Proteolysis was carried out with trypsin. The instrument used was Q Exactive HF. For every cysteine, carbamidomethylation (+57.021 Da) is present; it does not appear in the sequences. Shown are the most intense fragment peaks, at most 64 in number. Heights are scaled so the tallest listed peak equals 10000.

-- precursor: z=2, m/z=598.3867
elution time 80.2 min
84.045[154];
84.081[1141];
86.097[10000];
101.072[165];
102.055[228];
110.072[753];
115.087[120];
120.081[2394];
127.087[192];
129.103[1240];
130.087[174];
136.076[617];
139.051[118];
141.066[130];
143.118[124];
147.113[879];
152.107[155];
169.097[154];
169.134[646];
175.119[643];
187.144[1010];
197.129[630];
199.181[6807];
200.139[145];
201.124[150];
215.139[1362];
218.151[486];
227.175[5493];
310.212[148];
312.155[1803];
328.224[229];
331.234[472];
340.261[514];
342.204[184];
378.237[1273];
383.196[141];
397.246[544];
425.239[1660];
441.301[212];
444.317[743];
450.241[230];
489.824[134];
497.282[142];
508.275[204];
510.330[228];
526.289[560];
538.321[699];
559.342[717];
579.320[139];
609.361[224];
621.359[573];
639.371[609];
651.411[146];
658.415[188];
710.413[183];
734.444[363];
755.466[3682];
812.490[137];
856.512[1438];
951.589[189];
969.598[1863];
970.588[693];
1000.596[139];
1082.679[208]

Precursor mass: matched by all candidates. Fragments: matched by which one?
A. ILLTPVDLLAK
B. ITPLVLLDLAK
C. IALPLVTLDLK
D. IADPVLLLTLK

(A)

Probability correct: 99%
Annotation:
y1: 147.113
y2: 218.151
y3: 331.234
y4: 444.317
y5: 559.342
y6: 658.415
y7: 755.466
y7++: 378.237
y8: 856.512
y9: 969.598
y10: 1082.679
b2: 227.175
b3: 340.261
b4: 441.301
y1-H2O: 129.103
y1-NH3: 130.087
y2-H2O: 200.139
y2-NH3: 201.124
y9-H2O: 951.589
b7-H2O: 734.444
a2: 199.181
internal PV-CO: 169.134
internal LT-CO: 187.144
internal PV: 197.129
internal LT: 215.139
internal LLT-H2O: 310.212
internal PVD: 312.155
internal LLT: 328.224
internal DLL: 342.204
internal PVDL: 425.239
internal PVDLL: 538.321
internal PVDLLA: 609.361
immonium K-NH3: 84.081
immonium L/I: 86.097